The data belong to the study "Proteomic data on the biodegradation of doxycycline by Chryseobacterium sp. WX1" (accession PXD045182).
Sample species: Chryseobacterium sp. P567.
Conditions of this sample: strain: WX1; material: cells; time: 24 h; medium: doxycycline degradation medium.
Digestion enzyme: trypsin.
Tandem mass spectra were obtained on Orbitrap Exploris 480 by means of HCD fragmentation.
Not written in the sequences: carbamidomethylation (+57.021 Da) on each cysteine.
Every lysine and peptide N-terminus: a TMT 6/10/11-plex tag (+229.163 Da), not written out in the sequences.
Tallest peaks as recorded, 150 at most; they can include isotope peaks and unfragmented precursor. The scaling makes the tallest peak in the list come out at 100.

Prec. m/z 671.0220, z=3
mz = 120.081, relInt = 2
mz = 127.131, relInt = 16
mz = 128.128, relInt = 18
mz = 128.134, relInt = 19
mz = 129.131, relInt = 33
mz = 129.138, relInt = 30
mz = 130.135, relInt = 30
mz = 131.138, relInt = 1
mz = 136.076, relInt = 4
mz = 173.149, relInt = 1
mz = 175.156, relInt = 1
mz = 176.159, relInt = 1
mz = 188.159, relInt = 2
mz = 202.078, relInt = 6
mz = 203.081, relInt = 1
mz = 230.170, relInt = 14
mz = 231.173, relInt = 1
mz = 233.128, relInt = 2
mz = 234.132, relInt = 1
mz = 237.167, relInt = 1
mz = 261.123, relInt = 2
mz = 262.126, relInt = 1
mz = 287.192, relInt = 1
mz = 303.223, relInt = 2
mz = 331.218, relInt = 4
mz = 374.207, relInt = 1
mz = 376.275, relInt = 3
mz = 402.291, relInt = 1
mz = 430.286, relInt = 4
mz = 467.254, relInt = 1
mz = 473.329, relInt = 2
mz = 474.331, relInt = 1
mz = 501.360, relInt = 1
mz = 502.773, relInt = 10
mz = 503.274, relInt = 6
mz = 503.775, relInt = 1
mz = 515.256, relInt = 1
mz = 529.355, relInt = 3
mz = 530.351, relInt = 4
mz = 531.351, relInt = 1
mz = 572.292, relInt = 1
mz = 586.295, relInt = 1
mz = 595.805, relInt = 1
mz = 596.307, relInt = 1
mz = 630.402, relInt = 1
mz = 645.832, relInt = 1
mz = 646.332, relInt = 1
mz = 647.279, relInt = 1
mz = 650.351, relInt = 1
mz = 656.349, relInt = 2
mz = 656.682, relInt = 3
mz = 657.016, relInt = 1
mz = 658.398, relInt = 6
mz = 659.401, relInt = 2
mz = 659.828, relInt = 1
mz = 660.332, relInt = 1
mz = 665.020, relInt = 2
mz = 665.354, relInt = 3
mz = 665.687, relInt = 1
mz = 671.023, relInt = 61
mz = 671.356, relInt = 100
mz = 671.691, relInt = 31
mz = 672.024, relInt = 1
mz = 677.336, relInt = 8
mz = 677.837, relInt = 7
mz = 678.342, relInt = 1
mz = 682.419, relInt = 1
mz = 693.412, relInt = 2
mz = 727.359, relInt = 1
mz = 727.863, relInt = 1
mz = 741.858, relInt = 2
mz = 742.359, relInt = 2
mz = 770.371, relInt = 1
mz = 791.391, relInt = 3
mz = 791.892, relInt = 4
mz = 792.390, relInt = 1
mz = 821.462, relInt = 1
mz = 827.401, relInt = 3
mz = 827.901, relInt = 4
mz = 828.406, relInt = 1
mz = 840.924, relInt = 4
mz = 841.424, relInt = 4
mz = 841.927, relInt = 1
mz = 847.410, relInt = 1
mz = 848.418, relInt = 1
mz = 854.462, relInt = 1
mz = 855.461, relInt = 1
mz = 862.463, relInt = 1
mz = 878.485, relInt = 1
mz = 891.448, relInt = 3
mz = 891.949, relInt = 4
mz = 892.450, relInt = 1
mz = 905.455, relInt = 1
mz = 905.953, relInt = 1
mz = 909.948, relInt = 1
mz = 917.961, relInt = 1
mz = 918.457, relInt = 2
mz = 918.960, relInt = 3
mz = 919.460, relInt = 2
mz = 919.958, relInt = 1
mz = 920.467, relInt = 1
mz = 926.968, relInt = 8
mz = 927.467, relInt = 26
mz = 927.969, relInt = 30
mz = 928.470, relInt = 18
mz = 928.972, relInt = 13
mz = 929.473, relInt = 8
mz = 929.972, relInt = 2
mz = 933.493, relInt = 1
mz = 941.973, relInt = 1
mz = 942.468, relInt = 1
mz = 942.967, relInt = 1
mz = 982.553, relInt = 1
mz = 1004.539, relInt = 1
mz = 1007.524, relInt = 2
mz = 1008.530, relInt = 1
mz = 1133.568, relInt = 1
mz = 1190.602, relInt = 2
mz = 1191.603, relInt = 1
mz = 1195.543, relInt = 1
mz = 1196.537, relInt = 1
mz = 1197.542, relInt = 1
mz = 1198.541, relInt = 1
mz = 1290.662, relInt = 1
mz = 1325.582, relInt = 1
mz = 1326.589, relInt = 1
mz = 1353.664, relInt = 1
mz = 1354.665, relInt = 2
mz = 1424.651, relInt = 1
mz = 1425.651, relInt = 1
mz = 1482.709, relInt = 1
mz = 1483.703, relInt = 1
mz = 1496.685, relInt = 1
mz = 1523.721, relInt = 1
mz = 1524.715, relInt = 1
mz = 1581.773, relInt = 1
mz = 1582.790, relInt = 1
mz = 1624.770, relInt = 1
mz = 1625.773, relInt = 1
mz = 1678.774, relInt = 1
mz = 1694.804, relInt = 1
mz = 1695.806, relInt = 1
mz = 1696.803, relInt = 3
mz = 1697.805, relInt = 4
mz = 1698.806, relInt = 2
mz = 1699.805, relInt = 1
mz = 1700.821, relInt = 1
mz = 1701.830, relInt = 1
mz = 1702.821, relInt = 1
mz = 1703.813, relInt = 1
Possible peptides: unassigned
Measured neutral mass: 2010.044 Da